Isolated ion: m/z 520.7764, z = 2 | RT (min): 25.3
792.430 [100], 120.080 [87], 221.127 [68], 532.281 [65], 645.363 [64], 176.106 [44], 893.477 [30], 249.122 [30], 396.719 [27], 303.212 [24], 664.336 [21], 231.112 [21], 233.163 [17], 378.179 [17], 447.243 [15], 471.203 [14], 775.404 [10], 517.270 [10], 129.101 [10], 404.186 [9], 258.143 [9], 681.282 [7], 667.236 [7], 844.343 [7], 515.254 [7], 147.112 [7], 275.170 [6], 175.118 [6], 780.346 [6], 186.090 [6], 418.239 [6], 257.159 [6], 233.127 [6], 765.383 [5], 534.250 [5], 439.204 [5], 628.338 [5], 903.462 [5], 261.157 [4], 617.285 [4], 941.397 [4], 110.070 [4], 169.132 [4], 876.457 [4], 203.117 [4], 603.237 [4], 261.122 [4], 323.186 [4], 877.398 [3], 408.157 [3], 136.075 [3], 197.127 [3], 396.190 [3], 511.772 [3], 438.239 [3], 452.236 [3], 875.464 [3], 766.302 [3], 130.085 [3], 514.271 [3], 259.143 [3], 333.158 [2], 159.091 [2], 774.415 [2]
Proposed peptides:
- FTFINDRK | secure, 99%
Elemental formula: C48H73N13O13; Calculated mass: 1039.5451 Da; Error: -6.6 ppm; Explained intensity: 73%; Bond coverage: 7 of 7; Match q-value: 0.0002; Species: Flavobacterium johnsoniae
Explained peaks: y6 = 792.430; imm F = 120.080; a2 = 221.127; y4 = 532.281; y5 = 645.363; y7 = 893.477; b2 = 249.122; y6²⁺ = 396.719; y2 = 303.212; b2-H2O = 231.112; FI-CO internal = 233.163; b3-H2O = 378.179; y7²⁺ = 447.243; y6-NH3 = 775.404; y1-H2O = 129.101; y4-NH3 = 515.254; y1 = 147.112; y3 = 418.239; y5-NH3 = 628.338; FI internal = 261.157; y7-NH3 = 876.457; y5²⁺ = 323.186; b3 = 396.190; p-H2O²⁺ = 511.772; y7-H2O²⁺ = 438.239; y7-H2O = 875.464; y1-NH3 = 130.085; y4-H2O = 514.271; y6-H2O = 774.415

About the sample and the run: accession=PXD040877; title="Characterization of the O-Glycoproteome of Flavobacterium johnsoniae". This one is from Flavobacterium johnsoniae UW101. Recorded for this sample: strain: UW101; material: soluble fraction; extract: SDS-PAGE gel bands, trypsin digest. Digested with trypsin. Tandem mass spectra were obtained on Orbitrap Fusion Lumos.